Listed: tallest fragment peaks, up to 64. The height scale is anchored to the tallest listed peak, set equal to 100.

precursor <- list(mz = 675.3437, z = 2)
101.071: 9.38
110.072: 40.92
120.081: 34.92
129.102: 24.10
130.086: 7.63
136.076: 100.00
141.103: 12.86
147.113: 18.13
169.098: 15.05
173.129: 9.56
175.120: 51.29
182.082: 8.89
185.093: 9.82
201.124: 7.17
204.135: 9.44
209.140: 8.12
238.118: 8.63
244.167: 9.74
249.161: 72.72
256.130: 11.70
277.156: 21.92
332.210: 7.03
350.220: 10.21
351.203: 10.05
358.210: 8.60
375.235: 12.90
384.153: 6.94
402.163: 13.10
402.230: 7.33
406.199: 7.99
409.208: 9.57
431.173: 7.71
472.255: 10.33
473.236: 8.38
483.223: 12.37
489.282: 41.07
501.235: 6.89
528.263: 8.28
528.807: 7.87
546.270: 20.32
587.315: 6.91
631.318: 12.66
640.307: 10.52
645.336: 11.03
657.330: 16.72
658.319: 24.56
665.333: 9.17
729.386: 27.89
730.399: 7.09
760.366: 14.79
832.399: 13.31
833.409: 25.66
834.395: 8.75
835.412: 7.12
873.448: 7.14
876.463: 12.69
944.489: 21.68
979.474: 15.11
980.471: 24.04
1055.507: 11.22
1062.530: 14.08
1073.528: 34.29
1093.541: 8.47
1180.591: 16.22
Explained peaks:
- y1, 147.113
- y3, 409.208
- y4, 546.270
- y5, 645.336
- y6, 760.366
- y7, 873.448
- y8, 944.489
- y9, 1073.528
- b2, 277.156
- b3, 406.199
- y1-18, 129.102
- y1-17, 130.086
- y4-18, 528.263
- y9-18, 1055.507
- a2, 249.161
- imm H, 110.072
- imm F, 120.081
- imm Y, 136.076
Rank 1: YLEAIDVHFDK 99%
Chemical formula: C63H92N14O19
Theoretical neutral mass: 1348.6663 Da
Share of listed intensity explained: 44%
Bonds covered: 8 of 10
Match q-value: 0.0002
From protein: ATPase expression protein 1, mitochondrial (AEP1, P32493)
Location: 324-334
Observed mass: 1348.673 Da
Order not fixed by the main ion series: Y1-L2, F9-D10

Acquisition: The biological source of the sample is Saccharomyces cerevisiae. The sample: material: mitochondria; genotype: wild type; method: Orbitrap Exploris 480, DDA positive mode. The protease here was trypsin. Fragmentation = HCD.